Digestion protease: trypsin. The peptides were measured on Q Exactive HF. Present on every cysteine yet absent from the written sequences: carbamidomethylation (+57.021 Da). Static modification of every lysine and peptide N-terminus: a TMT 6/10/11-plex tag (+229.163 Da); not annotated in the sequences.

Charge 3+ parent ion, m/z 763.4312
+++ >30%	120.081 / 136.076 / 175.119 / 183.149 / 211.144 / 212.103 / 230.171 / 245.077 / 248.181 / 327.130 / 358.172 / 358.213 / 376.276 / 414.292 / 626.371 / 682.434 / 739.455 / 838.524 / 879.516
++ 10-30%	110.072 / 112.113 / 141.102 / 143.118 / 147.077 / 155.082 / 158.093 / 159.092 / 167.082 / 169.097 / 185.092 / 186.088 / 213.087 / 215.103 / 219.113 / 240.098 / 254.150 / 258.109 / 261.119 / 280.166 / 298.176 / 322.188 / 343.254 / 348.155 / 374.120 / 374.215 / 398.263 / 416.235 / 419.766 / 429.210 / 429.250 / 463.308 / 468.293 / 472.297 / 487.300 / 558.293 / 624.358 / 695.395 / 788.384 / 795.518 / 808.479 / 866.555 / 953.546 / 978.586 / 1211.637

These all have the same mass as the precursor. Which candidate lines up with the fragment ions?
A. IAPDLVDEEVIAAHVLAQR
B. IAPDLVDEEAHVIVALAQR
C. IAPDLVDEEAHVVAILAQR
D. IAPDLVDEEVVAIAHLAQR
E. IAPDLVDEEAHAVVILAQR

IAPDLVDEEVVAIAHLAQR, labeled D. Matches among the b and y ions: 11 for A, 10 for B, 10 for C, 15 for D and 10 for E.

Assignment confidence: 99%
Interpreted peaks: 110.072: immonium H; 158.093: y1-17; 175.119: y1; 230.171: tag ion; 322.188: int IAH; 343.254: b1; 374.120: int DEE; 374.215: y3; 414.292: b2; 487.300: y4; 624.358: y5; 626.371: b4; 695.395: y6; 739.455: b5; 808.479: y7; 838.524: b6; 879.516: y8; 953.546: b7; 978.586: y9; 1211.637: b9